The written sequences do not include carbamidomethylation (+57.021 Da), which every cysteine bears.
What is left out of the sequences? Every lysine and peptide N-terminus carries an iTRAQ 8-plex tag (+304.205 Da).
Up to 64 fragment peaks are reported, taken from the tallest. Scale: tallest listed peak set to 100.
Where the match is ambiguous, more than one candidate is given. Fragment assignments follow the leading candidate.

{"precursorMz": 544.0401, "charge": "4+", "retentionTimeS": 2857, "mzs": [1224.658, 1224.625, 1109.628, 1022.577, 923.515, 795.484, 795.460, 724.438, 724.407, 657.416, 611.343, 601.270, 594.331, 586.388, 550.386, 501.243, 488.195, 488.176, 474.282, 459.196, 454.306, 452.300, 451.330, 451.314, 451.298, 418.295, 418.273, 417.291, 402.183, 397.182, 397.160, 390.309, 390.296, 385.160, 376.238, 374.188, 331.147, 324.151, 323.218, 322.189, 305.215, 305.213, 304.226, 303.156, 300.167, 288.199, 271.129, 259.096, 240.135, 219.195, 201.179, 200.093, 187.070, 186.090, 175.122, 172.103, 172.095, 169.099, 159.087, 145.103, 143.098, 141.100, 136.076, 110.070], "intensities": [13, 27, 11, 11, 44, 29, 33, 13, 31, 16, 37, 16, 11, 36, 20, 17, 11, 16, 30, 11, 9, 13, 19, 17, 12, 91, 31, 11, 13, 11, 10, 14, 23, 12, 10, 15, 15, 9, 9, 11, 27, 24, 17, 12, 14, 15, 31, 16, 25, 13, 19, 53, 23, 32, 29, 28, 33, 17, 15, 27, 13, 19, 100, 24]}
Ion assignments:
175.122,y(1) +R
288.199,y(2) +I
474.282,y(3) +W
611.343,y(4) +H
724.438,y(5) +L
795.460,y(6) +A
923.515,y(7) +Q
1022.577,y(8) +V
1109.628,y(9) +S
1224.658,y(10) +D
418.295,b(1) +L
586.388,b(3) +PA
657.416,b(4) +A
594.331,y(4)-NH3
390.296,a(1)
240.135,PAA internal
322.189,ALH internal
110.070,imm(H)
136.076,imm(Y)
305.213,whole tag
Shortlist:
- LPAAYEDSVQALHWIR [0.99]
Elemental formula: C93[13C]7H153N26[15N]O27; Calculated mass: 2172.1634 Da; Mass error: -14.8 ppm; Matched intensity: 42%; Bonds covered: 13 of 15; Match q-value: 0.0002; Precursor neutral mass: 2172.131 Da

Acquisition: In terms of species, the sample is from Arachis hypogaea. Sample conditions: run type: fraction series; material: shell; extract: high-pH reversed-phase peptide fraction; itraq channels: mixed treatment conditions. The peptides come from proteins digested with trypsin. The data come from TripleTOF 5600.